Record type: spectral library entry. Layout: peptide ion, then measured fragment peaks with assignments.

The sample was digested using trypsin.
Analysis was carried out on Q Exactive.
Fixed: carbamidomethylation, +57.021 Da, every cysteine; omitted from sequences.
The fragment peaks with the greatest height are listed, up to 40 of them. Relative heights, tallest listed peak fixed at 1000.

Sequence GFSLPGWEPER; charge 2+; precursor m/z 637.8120
	120.08 <313> "immonium F"
	129.10 <99>
	130.09 <47>
	142.12 <49>
	147.11 <63>
	155.08 <53> "int(PG)"
	158.09 <53> "y1-17"
	173.13 <65> "int(SL-28)"
	175.12 <144> "y1"
	177.10 <286> "a2"
	186.09 <30>
	187.14 <121>
	197.13 <66>
	201.12 <37> "int(SL)"
	204.13 <74>
	205.10 <256> "b2"
	215.14 <74>
	227.10 <36> "int(EP)"
	274.12 <396> "b3-18"
	292.13 <225> "b3"
	317.18 <123>
	341.16 <39> "int(PGW)"
	359.21 <32>
	384.19 <117> "y3-17"
	401.21 <223> "y3"
	465.28 <29>
	470.20 <86> "int(PGWE)"
	530.26 <36> "y4"
	560.34 <42>
	579.36 <208>
	675.36 <66>
	716.33 <67> "y5"
	773.36 <211> "y6"
	805.53 <59>
	853.39 <36> "y7-17"
	861.44 <41>
	870.41 <1000> "y7"
	948.47 <72>
	1061.56 <34>
	1070.52 <46> "y9"
Conf.: confident, 99%

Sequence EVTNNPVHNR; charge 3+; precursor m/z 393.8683
	102.05 <71> "a1"
	110.07 <264> "immonium H"
	110.85 <40>
	113.03 <40>
	129.07 <97>
	129.10 <36>
	138.09 <157>
	149.02 <437>
	151.03 <297>
	156.10 <51>
	168.04 <42>
	169.13 <107> "int(PV-28)"
	171.08 <41>
	175.12 <142> "y1"
	183.11 <808>
	184.07 <59>
	197.13 <39> "int(PV)"
	198.09 <46> "int(TN-18)"
	199.07 <36>
	201.12 <285> "a2"
	211.11 <38> "b2-18"
	212.07 <44>
	213.61 <95> "y3(2+)"
	216.10 <234> "int(TN)"
	229.09 <35> "int(NN)"
	272.14 <50> "y2-17"
	277.12 <153>
	289.16 <190> "y2"
	299.05 <561>
	313.12 <41>
	409.19 <82> "y3-17"
	426.22 <663> "y3"
	443.38 <63>
	525.29 <205> "y4"
	535.28 <138>
	622.34 <1000> "y5"
	720.35 <37>
	736.39 <110> "y6"
	861.40 <36>
	1002.75 <40>
Conf.: confident, 99%

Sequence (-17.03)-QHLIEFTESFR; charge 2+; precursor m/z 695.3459
	102.06 <34> "immonium E"
	110.07 <97> "immonium H"
	120.08 <121> "immonium F"
	127.09 <44>
	129.10 <179>
	130.07 <26>
	130.09 <25>
	136.08 <66>
	147.11 <28>
	158.09 <38> "y1-17"
	170.06 <32>
	175.12 <132> "y1"
	176.08 <48>
	215.14 <26>
	221.10 <325> "a2"
	249.10 <1000> "b2"
	298.15 <28>
	312.17 <55>
	317.18 <121>
	329.19 <57>
	334.19 <75> "a3"
	362.18 <383> "b3"
	392.19 <34> "y3-17"
	409.22 <80> "y3"
	447.27 <52> "a4"
	460.24 <40>
	475.27 <28> "b4"
	604.31 <31> "b5"
	639.31 <70> "y5"
	646.31 <46>
	717.35 <104>
	786.38 <190> "y6"
	846.39 <55>
	897.41 <42> "y7-18"
	915.43 <351> "y7"
	959.47 <82>
	1028.51 <309> "y8"
	1074.51 <145>
	1141.60 <87> "y9"
	1260.57 <92>
Conf.: confident, 99%